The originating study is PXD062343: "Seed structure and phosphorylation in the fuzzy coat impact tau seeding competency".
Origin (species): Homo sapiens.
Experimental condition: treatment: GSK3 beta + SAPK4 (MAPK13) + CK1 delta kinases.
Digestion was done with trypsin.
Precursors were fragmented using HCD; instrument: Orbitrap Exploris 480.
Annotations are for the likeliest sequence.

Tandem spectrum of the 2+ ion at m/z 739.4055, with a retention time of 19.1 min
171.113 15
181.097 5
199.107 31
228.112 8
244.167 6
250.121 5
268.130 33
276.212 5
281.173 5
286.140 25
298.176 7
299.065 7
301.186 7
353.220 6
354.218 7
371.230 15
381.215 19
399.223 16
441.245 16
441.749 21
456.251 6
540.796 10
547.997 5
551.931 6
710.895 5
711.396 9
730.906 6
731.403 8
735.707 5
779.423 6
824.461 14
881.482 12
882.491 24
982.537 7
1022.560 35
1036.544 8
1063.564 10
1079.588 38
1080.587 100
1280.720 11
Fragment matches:
m/z 244.167: y2
m/z 881.482: y7
m/z 441.245: y7++
m/z 982.537: y8
m/z 1079.588: y9
m/z 199.107: b2
m/z 286.140: b3
m/z 399.223: b4
m/z 181.097: b2-H2O
m/z 268.130: b3-H2O
m/z 381.215: b4-H2O
m/z 171.113: a2
m/z 371.230: a4
m/z 298.176: internal PSL
What it could be:
- TPSLPTPPTRE(+57.02)PK, 0.65
- something else, 0.35
Observed mass: 1476.796 Da